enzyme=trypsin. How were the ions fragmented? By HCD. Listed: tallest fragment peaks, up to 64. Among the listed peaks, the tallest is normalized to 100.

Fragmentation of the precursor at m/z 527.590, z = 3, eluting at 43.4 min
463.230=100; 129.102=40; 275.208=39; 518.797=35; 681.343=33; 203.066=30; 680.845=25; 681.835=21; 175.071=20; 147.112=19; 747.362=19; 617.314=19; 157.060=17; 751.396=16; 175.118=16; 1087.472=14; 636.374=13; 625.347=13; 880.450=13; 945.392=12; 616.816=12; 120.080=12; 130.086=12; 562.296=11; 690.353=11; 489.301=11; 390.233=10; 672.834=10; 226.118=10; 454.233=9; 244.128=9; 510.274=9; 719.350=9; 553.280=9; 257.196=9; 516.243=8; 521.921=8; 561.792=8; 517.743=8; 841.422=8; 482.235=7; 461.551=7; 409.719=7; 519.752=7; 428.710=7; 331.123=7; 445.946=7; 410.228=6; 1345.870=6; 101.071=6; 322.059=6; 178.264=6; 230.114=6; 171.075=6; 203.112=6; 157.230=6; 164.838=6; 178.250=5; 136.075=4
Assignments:
- imm. Q, 101.071
- imm. F, 120.080
- y1-H2O, 129.102
- y1-NH3, 130.086
- y1, 147.112
- a2, 175.071
- b2, 203.066
- internal-DK, 244.128
- y2-H2O, 257.196
- y2, 275.208
- b3, 331.123
- y3, 390.233
- y4, 489.301
- y9-NH3 2+, 553.280
- y9 2+, 561.792
- y10-H2O 2+, 616.816
- y10-NH3 2+, 617.314
- y5, 636.374
- y11-H2O 2+, 680.845
- y11-NH3 2+, 681.343
- y12 2+, 747.362
- y6, 751.396
- b8, 945.392
Proposed peptide: SDQQNKEDFVDKK - 99%
Chemical formula: C66H105N19O26 | Share of listed intensity explained: 47% | Backbone bonds with an ion: 10 of 12 | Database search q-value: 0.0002 | Residues the ladder does not order: N5-E7